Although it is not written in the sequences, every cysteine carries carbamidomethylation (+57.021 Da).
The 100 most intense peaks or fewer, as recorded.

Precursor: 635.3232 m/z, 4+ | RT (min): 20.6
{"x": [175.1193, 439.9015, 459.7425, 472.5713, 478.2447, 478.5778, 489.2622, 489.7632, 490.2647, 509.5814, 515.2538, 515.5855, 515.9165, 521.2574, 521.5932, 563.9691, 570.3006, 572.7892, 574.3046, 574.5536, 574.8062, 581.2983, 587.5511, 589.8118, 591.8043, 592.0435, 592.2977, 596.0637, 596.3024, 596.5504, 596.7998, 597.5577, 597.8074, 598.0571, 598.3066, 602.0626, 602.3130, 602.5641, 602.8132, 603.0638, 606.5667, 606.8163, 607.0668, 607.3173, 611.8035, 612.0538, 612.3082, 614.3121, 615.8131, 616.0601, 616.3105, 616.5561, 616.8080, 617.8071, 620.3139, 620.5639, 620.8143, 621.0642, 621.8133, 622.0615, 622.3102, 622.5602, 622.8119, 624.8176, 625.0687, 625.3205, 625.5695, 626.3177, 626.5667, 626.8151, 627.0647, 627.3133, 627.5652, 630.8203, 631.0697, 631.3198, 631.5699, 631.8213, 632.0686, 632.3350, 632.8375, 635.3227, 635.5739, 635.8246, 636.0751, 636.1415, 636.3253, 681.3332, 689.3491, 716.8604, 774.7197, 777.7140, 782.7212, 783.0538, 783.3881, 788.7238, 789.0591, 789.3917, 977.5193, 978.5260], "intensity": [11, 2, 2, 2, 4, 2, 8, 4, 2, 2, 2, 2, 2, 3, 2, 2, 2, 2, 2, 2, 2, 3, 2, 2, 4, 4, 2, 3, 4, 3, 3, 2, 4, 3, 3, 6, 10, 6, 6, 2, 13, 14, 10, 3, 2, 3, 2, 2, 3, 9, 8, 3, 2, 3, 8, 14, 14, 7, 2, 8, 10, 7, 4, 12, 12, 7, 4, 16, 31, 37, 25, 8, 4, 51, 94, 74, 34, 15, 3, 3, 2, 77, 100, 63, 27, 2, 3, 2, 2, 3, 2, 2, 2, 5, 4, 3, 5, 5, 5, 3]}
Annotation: y1 (175.1193), b10(3+) (478.2447), b10(3+) iso1 (478.5778), y8(2+) (489.2622), y8(2+) iso1 (489.7632), y8(2+) iso2 (490.2647), b11(3+) (521.2574), b11(3+) iso1 (521.5932), y13(3+) (563.9691), b8-NH3(2+) (572.7892), y17(4+) (574.3046), y17(4+) iso1 (574.5536), y17(4+) iso2 (574.8062), b8(2+) (581.2983), y18(4+) (606.5667), y18(4+) iso1 (606.8163), y18(4+) iso2 (607.0668), y18(4+) iso3 (607.3173), precursor-H2O(4+) (630.8203), precursor-NH3(4+) (631.0697), precursor-NH3(4+) iso1 (631.3198), precursor-NH3(4+) iso2 (631.5699), precursor-NH3(4+) iso3 (631.8213), precursor(4+) (635.3227), precursor(4+) iso1 (635.5739), precursor(4+) iso2 (635.8246), precursor(4+) iso3 (636.0751), y11(2+) (689.3491), b10(2+) (716.8604), b18(3+) (788.7238), b18(3+) iso1 (789.0591), b18(3+) iso2 (789.3917), y8 (977.5193), y8 iso1 (978.5260)
Candidate peptides:
- DERYRERRDREPPPPERER (confidence 0.90)
PTMs: none; Theoretical neutral mass: 2537.2596 Da; Mass error: +1.6 ppm; Matched intensity: 63%; Cleavages seen: 7 of 18; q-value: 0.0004; Organism: Trichoplusia ni; Measured neutral mass: 2537.264 Da; Stretches of unproven order: R3-E6, D9-R10, P12-E18

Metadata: The sample was taken from Trichoplusia ni. Conditions of this sample: strain: High Five cells; material: purified recombinant human UBR4/KCMF1/CALM1 complex with copurified insect proteins; extract: HisTrap affinity and size-exclusion purification. Proteins were subjected to digestion with Asp-N. MS instrument: Orbitrap Exploris 480 | fragmentation: HCD.